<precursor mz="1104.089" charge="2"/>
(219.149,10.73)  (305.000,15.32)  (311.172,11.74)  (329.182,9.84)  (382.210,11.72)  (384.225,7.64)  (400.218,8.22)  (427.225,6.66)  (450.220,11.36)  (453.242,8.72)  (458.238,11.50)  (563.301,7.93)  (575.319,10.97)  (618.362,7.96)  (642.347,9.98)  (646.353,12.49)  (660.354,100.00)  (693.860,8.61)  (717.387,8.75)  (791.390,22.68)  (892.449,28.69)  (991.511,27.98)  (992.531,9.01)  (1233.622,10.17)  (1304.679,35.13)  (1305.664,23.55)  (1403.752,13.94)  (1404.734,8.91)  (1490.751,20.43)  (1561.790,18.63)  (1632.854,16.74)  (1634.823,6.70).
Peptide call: FVSAGLAASVAEIVTMPIDTSK
Estimated confidence: 99%
Monoisotopic mass: 2206.1555 Da
Share of listed intensity explained: 75%
Backbone bonds with an ion: 12 of 21
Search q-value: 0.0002
Stretches of unproven order: F1-L6, E12-I13, D19-K22
Peak assignments: 450.220 = y4, 563.301 = y5 +I, 660.354 = y6 +P, 791.390 = y7 +M, 892.449 = y8 +T, 991.511 = y9 +V, 1233.622 = y11 +EI, 1304.679 = y12 +A, 1403.752 = y13 +V, 1490.751 = y14 +S, 1561.790 = y15 +A, 1632.854 = y16 +A, 575.319 = b6, 646.353 = b7 +A, 717.387 = b8 +A, 642.347 = y6-H2O, 693.860 = y13-NH3^2, 219.149 = a2, 618.362 = a7, 329.182 = internal-SAGL

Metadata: Digestion enzyme: trypsin. How were the spectra acquired? On Q Exactive HF-X, using HCD.